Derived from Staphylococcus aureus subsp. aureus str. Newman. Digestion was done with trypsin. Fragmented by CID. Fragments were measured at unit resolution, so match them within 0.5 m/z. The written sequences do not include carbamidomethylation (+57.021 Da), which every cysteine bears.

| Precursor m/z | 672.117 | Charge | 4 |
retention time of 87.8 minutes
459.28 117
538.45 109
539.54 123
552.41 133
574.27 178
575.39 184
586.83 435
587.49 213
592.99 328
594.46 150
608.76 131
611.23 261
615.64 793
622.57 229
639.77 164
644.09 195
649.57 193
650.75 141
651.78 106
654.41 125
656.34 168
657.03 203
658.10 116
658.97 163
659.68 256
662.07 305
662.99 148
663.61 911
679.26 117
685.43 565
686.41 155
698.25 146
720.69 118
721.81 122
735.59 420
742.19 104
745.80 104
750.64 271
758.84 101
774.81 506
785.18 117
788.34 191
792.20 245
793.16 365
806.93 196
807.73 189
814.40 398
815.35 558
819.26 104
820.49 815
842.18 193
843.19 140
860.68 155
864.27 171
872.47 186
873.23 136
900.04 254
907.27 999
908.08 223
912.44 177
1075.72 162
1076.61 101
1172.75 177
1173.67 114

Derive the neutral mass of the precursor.
2684.439 Da, i.e. (m/z − 1.00728) × 4.

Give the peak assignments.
{"y5": 459.28, "y7 +PE": 685.43, "y8 +E": 814.40, "y12++": 622.57, "y14++ +LL": 735.59, "y15++ +L": 792.20, "y16++ +H": 860.68, "y22+++": 774.81, "b10++": 552.41, "b11++ +L": 608.76, "b13++ +LL": 721.81, "b14++ +G": 750.64, "b15++ +L": 806.93, "b16++ +M": 872.47, "b6 or y13++": 679.26, "y23+++ or b8-NH3": 820.49, "y7 M+1": 686.41}

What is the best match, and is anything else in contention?
LNHSNIGTEHLLLGLMKEPEGIAAK
Reliability: 99%
Competing matches: none found

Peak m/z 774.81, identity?
The signal at m/z 774.81 corresponds to y22+++, namely the last 22 residues (SNIGTEHLLLGLMKEPEGIAAK), charge 3+.

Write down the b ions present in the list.
b10, b11, b13, b14, b15 and b16.

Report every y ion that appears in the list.
y5, y7, y8, y12, y14, y15, y16 and y22.

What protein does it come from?
ATP-dependent Clp protease ATP-binding subunit ClpC (clpC, Q99W78), residues 24 to 48.